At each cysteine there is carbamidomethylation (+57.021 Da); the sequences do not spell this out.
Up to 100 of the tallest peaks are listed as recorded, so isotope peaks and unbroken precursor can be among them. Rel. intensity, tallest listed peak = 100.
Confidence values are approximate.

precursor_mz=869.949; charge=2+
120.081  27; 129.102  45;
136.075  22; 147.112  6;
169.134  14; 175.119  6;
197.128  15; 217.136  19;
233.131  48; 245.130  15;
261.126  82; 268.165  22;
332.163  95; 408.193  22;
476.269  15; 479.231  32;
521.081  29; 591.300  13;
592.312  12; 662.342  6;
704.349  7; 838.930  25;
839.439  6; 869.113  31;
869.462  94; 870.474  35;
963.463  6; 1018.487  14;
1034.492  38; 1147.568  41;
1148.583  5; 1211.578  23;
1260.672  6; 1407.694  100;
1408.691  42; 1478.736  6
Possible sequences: {"MLYAIIASDVADSLEK": "good, 95%"}
Chemical formula: C77H127N17O26S
Theoretical neutral mass: 1737.8859 Da
Matched intensity: 29%
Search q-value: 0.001
Protein: YciI family protein (H4C47_19175, A0A7W2L3L0)
Residues: 1-16
Organism: Pseudomonas putida
Precursor neutral mass: 1737.883 Da
Explained peaks:
129.102,y1-H2O
136.075,imm(Y)
147.112,y1
217.136,a2
245.130,b2
408.193,b3
476.269,y4
479.231,b4
591.300,y5
592.312,b5
662.342,y6
963.463,y9
1034.492,y10
1147.568,y11
1260.672,y12

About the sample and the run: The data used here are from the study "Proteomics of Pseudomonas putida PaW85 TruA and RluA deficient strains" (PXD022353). Origin (species): Pseudomonas putida KT2440. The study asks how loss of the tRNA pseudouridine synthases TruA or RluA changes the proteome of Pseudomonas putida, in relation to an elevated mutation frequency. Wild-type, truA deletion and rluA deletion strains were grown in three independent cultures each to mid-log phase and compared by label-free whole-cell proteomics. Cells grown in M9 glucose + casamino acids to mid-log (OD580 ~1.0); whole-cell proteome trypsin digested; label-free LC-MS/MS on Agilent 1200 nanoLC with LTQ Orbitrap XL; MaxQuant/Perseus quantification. The sample: strain: PaW85 (KT2440 isogenic); material: whole cells; genotype: rluA deletion; medium: M9 glucose + casamino acids; time: mid-log phase. Proteins were digested with trypsin. Mass spectrometer: LTQ Orbitrap XL.